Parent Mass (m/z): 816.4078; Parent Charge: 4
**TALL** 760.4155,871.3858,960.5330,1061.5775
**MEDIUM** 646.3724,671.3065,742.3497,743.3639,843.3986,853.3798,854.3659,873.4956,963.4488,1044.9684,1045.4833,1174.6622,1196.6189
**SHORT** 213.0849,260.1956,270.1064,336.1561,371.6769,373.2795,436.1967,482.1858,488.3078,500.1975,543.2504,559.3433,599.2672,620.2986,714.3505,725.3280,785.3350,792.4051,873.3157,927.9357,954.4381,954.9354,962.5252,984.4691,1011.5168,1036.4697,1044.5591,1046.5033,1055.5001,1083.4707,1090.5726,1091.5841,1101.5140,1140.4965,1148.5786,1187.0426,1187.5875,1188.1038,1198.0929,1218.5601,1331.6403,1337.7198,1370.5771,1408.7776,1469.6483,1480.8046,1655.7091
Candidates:
1. QREEQAEPDGTEVADKAAYLTSLNSADLLK (secure, 99%)
Modified residues: none | Formula: C138H224N38O53 | Calculated monoisotopic mass: 3261.6001 Da | Precursor mass error: +0.6 ppm | Intensity explained: 83% | Protein: Myosin-4 (Myh4, Q5SX39) | Measured neutral mass: 3261.602 Da | Order not fixed by the main ion series: Q1-E4, P8-D9, T11-E12, A14-D15, K16-A17, L29-K30
Matched peaks:
260.1956  y2
373.2795  y3
488.3078  y4
559.3433  y5
646.3724  y6
760.4155  y7
873.4956  y8
960.5330  y9
1061.5775  y10
1174.6622  y11
1337.7198  y12
1408.7776  y13
1090.5726  y21²⁺
1196.6189  y23²⁺
543.2504  b4
671.3065  b5
336.1561  b5²⁺
742.3497  b6
371.6769  b6²⁺
871.3858  b7
436.1967  b7²⁺
1083.4707  b9
1140.4965  b10
1370.5771  b12
1469.6483  b13
1655.7091  b15
927.9357  b17²⁺
963.4488  b18²⁺
1044.9684  b19²⁺
1101.5140  b20²⁺
1044.5591  y10-NH3
1187.5875  y23-H2O²⁺
1188.1038  y23-NH3²⁺
725.3280  b6-NH3
853.3798  b7-H2O
854.3659  b7-NH3
954.4381  b18-H2O²⁺
954.9354  b18-NH3²⁺
1036.4697  b19-NH3²⁺
1187.0426  b22-NH3²⁺
714.3505  a6
843.3986  a7
213.0849  internal-PD
270.1064  internal-PDG
500.1975  internal-PDGTE
599.2672  internal-PDGTEV

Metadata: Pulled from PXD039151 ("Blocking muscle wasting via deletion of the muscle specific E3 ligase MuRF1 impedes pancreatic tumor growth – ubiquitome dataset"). The sample was obtained from Mus musculus. The sample: material: tibialis anterior muscle (pooled); extract: diGly (K-ε-GG) ubiquitin remnant peptide enrichment. Digested with trypsin. Peptides were fragmented with HCD and the spectra were recorded on Orbitrap Fusion Lumos.